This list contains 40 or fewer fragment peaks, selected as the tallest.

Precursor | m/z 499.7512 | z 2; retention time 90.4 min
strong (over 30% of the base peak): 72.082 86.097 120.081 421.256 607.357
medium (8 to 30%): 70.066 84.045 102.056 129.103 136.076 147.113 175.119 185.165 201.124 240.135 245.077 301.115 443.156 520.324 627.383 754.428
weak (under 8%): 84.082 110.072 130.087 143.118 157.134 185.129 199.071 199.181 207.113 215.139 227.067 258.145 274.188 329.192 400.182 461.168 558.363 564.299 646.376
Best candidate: EDFSVFVR 0.99
Modified residues: none
Elemental formula: C46H67N11O14
Monoisotopic mass: 997.4869 Da
Precursor mass error: +1.0 ppm
Explained intensity: 47%
Cleavages seen: 6 of 7
Protein match: Nucleolar protein 4 (NOP4, P37838)
Position in protein: 288-295
Taxon: Saccharomyces cerevisiae
Order taken from the database: E1-D2
Annotated peaks: 120.081 (immonium F) | 72.082 (immonium V) | 421.256 (y3) | 607.357 (y5) | 520.324 (y4) | 175.119 (y1) | 754.428 (y6) | 245.077 (b2) | 102.056 (a1) | 84.045 (immonium E-H2O) | 227.067 (b2-H2O) | 274.188 (y2) | 461.168 (b4-H2O)

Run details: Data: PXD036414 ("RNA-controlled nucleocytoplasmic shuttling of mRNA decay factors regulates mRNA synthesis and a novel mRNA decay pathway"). Species: Saccharomyces cerevisiae. Sample conditions: treatment: anti-FLAG pull-down (bait Xrn1-FLAG); extract: SDS-PAGE in-gel tryptic digest. The protease here was trypsin. Fragmentation: HCD; instrument: Q Exactive.